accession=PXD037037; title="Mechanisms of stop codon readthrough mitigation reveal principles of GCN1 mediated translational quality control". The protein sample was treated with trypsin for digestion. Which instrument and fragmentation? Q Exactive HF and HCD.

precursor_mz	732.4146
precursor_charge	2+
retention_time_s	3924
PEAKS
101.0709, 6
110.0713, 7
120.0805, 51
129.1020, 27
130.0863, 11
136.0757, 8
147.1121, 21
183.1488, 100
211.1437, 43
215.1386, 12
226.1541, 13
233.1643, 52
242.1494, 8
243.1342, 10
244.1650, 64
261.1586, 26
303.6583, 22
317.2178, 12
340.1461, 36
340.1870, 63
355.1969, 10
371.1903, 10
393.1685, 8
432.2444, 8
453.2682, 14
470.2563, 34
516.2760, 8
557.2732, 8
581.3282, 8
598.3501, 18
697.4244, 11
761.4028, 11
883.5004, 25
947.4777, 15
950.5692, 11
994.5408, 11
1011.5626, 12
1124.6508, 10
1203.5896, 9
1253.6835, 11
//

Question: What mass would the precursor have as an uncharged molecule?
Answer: By the relation M = (m/z − 1.00728) × 2, M is 1462.815 Da.

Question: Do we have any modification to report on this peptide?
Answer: No.

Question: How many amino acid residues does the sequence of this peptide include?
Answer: Peptide length = 12 residues.

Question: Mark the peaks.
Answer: 147.1121 is y1 +K, 244.1650 is y2 +P, 470.2563 is y4 +PE, 598.3501 is y5 +K, 697.4244 is y6 +V, 883.5004 is y7 +W, 1011.5626 is y8 +Q, 1124.6508 is y9 +I, 1253.6835 is y10 +E, 211.1437 is b2 +PI, 340.1870 is b3 +E, 453.2682 is b4 +I, 581.3282 is b5 +Q, 129.1020 is y1-H2O, 130.0863 is y1-NH3, 226.1541 is y2-H2O, 355.1969 is y3-H2O, 994.5408 is y8-NH3, 183.1488 is a2, 215.1386 is internal IE-CO, 242.1494 is internal IQ, 243.1342 is internal IE, 371.1903 is internal EIQ, 557.2732 is internal EIQW, 101.0709 is imm Q

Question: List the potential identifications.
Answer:
1. PIEIQWVKPEPK, probability 99%

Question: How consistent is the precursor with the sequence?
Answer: Error in ppm: -2.6 (calculated m/z 732.4165).

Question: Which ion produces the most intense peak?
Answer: The signal at m/z 183.1488 corresponds to a2, namely the first 2 residues (PI), charge 1+, minus CO.

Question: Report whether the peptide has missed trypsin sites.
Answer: Zero missed sites.

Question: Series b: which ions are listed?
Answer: b2, b3, b4 and b5.